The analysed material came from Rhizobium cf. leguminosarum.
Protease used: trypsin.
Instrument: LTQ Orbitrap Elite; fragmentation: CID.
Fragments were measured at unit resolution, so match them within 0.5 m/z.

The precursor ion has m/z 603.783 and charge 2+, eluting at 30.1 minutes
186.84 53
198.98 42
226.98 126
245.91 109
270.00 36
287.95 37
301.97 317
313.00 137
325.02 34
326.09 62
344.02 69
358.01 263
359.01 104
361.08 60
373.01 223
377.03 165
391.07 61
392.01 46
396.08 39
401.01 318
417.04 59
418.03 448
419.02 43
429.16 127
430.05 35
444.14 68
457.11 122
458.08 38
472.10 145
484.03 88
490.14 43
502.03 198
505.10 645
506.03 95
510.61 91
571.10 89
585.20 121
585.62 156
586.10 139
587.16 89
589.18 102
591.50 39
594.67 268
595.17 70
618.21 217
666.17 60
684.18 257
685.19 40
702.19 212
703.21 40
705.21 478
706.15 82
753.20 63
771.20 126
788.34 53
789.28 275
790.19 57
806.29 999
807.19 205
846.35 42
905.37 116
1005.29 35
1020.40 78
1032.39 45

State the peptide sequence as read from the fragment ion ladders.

The precursor is at m/z 603.783, its charge is 2+, and its neutral mass is 1205.551 Da.

y-ion ladder, read starting at the C-terminus, from H2O plus a proton (19.018):
y? 361.08: +342.06 = a gap (could be R + W, in either order)
y? 418.03: +56.95 = G
y? 505.10: +87.07 = S
y? 618.21: +113.11 = L/I
y? 705.21: +87.00 = S
y? 806.29: +101.08 = T
y? 905.37: +99.08 = V
y? 1020.40: +115.03 = D
Delta (MH+ - last y): 186.16 = a gap (could be W, or A + D, or E + G, or S + V, in either order)

The b ladder begins at 1.007 (a proton) and is read from the N-terminus:
b? 186.84: +185.83 = a gap (could be W, or A + D, or E + G, or S + V, in either order)
b? 301.97: +115.13 = D
b? 401.01: +99.04 = V
b? 502.03: +101.02 = T
b? 589.18: +87.15 = S
b? 702.19: +113.01 = L/I
b? 789.28: +87.09 = S
b? 846.35: +57.07 = G
b? 1032.39: +186.04 = a gap (could be W, or A + D, or E + G, or S + V, in either order)
Going from the last b ion to the whole peptide (MH+ minus water): 156.16 = R

Together the steps give <185.83>DVTSLSG<186.04>R, with each open stretch written as its mass. Any L could be I.

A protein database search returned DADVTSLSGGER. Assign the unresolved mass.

185.83 = DA (calculated 186.064)
186.04 = GE (calculated 186.064)
The whole peptide comes to 1205.552 Da, against 1205.551 measured.

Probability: 0.99
Peak labels:
b2: 186.84
b3: 301.97
y3: 361.08
a4: 373.01
b4: 401.01
y4: 418.03
y4+i: 419.02
b5-H2O: 484.03
b5: 502.03
y5: 505.10
y5+i: 506.03
y10^2: 510.61
b6-H2O: 571.10
b6: 589.18
precursor-H2O^2: 594.67
y6: 618.21
b7-H2O: 684.18
b7: 702.19
b7+i: 703.21
y7: 705.21
y7+i: 706.15
b8-H2O: 771.20
y8-H2O: 788.34
b8: 789.28
b8+i: 790.19
y8: 806.29
y8+i: 807.19
b9: 846.35
y9: 905.37
y10: 1020.40
b11: 1032.39